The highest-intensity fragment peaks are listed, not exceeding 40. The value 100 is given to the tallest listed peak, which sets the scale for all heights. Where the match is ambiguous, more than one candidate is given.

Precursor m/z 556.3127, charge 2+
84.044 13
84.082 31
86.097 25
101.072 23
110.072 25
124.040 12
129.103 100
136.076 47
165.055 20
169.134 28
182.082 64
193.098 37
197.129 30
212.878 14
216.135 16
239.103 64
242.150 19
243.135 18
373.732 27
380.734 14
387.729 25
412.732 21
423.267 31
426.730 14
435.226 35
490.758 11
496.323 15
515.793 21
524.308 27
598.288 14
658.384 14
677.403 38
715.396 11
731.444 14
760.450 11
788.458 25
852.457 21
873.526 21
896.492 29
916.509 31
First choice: SKGKIYPVGY, very strong
Formula: C53H82N12O14
Calculated monoisotopic mass: 1110.6073 Da
Error: +3.1 ppm
Backbone bonds with an ion: 6 of 9
Neutral mass: 1110.611 Da
Order not shown by the fragments: S1-K2, G3-I5
Peak labels:
y1: 182.082
y2: 239.103
y4: 435.226
y5: 598.288
y8: 896.492
b2: 216.135
b6: 677.403
b7 2+: 387.729
b8: 873.526
b5-H2O: 496.323
immonium K-NH3: 84.082
immonium L/I: 86.097
immonium Y: 136.076

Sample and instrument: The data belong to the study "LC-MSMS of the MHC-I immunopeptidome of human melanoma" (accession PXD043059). Origin (species): Homo sapiens. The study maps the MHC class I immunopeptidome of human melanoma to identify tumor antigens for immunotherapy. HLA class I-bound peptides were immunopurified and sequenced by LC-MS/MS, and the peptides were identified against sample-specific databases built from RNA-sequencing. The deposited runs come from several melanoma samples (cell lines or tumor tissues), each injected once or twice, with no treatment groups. Sample conditions: extract: MHC class I immunoprecipitated peptides. No protease was used to prepare these peptides. The experiment used orbitrap as its mass spectrometer.